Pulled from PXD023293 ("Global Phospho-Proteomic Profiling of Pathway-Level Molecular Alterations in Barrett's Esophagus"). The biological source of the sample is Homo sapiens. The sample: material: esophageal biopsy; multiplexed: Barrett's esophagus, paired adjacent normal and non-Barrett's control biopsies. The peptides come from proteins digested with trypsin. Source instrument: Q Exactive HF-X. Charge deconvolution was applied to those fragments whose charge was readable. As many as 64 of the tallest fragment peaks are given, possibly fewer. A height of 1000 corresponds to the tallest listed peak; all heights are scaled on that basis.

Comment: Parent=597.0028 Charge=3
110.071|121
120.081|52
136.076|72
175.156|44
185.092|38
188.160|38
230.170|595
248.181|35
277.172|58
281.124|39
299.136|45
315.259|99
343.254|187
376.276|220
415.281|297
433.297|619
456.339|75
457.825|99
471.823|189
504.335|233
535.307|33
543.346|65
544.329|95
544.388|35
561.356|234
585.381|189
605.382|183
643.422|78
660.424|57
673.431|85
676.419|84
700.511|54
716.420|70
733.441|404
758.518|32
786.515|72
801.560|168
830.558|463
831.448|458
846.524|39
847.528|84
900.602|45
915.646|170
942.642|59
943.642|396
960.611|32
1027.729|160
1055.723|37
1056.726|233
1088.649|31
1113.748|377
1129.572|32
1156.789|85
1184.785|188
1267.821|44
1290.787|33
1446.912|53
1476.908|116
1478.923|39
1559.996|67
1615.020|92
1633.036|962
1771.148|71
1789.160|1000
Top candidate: (+229.16)-ILEMDPSNVQGK(+229.16), near certain
Modifications: a TMT 6/10/11-plex tag on the N-terminus and a TMT 6/10/11-plex tag on K12
Chemical formula: C72[13C]8H135N17[15N]2O24S
Theoretical neutral mass: 1787.9857 Da
Intensity explained: 29%
Taxon: Homo sapiens
Ions assigned:
ion	m/z
whole tag	230.170
int(PSN-H2O)	281.124
int(PSN)	299.136
a1	315.259
b1	343.254
y1	376.276
y2	433.297
b2	456.339
y3-H2O	543.346
y3-NH3	544.329
y3	561.356
b3	585.381
y4	660.424
b4	716.420
b5	831.448
b8	1129.572